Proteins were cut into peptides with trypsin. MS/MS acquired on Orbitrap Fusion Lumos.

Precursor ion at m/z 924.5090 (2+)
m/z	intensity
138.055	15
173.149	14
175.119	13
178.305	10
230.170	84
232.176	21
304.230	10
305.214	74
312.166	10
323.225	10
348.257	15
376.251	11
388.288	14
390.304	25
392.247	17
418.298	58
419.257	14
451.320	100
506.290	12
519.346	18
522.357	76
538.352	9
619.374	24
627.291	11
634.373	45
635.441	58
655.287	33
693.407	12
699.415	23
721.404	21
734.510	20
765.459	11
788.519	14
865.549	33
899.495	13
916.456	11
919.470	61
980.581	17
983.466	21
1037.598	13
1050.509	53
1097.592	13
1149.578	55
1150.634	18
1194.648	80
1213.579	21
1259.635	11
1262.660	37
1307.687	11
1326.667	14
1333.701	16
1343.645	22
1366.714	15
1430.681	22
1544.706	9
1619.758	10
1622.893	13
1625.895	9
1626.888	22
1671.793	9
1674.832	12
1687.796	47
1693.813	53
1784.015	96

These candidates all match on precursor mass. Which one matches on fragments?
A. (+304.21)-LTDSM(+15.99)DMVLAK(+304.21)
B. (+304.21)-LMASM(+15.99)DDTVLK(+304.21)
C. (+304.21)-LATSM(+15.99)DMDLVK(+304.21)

(+304.21)-LTDSM(+15.99)DMVLAK(+304.21), listed as A.

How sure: high, 99%
Fragment matches:
305.214,cleaved tag
390.304,a1
418.298,b1
451.320,y1
519.346,b2
522.357,y2
634.373,b3
635.441,y3
693.407,a4
721.404,b4
734.510,y4
865.549,y5
919.470,b6-CH4SO
980.581,y6
983.466,b6
1050.509,b7-CH4SO
1149.578,b8-CH4SO
1213.579,b8
1262.660,b9-CH4SO
1326.667,b9
1333.701,b10-CH4SO
1366.714,y10-CH4SO